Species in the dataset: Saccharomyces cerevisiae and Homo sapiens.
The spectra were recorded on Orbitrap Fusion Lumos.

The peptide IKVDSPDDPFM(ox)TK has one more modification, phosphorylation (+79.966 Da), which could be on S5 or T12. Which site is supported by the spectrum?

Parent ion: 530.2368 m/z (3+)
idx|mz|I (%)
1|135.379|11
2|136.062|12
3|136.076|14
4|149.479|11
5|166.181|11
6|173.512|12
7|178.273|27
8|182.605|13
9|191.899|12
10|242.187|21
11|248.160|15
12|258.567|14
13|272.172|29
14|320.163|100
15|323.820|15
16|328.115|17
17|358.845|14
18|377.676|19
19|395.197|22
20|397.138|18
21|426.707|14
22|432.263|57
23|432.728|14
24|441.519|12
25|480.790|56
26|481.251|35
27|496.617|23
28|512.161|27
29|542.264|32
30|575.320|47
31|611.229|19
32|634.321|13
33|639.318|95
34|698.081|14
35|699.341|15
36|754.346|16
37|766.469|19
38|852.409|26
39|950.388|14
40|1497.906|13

y5 2+ at 320.163, y4 at 542.264 and y5 at 639.318 will fit S5 but will not fit T12. The site of modification is S5; the peptide is IKVDS(ph)PDDPFM(ox)TK.

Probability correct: 99%
Annotated peaks: {"b2": 242.187, "y2": 248.160, "y5 2+": 320.163, "int. PDD": 328.115, "y6 2+": 377.676, "y3": 395.197, "b8-H3PO4 2+": 426.707, "y4": 542.264, "y5-CH4SO": 575.320, "y5": 639.318, "y6": 754.346, "b8-H3PO4": 852.409, "b8": 950.388}